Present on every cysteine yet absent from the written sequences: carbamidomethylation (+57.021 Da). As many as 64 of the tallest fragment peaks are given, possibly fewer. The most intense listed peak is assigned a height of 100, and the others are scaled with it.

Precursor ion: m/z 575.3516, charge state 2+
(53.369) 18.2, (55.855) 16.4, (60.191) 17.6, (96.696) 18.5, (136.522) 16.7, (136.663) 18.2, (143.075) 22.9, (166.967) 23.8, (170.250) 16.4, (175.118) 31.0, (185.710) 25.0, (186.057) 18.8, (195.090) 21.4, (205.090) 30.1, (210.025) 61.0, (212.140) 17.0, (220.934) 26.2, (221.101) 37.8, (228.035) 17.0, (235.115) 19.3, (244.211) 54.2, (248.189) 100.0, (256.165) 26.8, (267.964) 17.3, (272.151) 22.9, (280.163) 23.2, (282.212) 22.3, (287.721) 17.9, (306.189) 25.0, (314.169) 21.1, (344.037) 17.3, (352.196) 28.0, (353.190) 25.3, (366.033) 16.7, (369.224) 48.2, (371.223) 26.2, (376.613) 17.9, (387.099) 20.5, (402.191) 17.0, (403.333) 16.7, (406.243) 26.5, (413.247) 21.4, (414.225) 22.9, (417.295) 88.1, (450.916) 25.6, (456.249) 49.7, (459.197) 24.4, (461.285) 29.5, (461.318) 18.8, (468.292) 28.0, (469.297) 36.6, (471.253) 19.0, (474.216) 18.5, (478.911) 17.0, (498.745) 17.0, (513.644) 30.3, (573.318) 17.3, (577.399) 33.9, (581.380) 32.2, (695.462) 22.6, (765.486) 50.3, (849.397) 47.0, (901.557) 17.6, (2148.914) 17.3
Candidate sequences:
- AALEALLVPPR (confidence 0.99)
Molecular formula: C53H92N14O14 | Monoisotopic mass: 1148.6917 Da | Precursor error: -2.7 ppm | Bond coverage: 7 of 10 | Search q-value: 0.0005 | Protein's organism: Chlamydomonas reinhardtii | Neutral mass: 1148.689 Da | Residues whose order the peaks leave open: A1-L3
Peaks accounted for:
175.118: y_1
256.165: b_3
352.196: y_3-NH3
369.224: y_3
456.249: b_5
468.292: y_4
581.380: y_5
765.486: y_7

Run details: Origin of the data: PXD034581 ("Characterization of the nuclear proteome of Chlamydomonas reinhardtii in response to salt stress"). The biological source of the sample is Chlamydomonas reinhardtii. The study examines how the green alga Chlamydomonas reinhardtii adapts to moderate salt stress, which raises neutral lipid content without slowing growth. Exponential-phase cultures were given 0.1 M NaCl or plain TAP medium for 24 hours, and the nuclear proteome was compared in three biological replicates per condition. Sample details: strain: CC-503 cw92 mt+; material: cells; extract: nuclear proteins; medium: TAP medium; time: 24 h. Digestion enzyme: trypsin. The peptides were measured on maXis.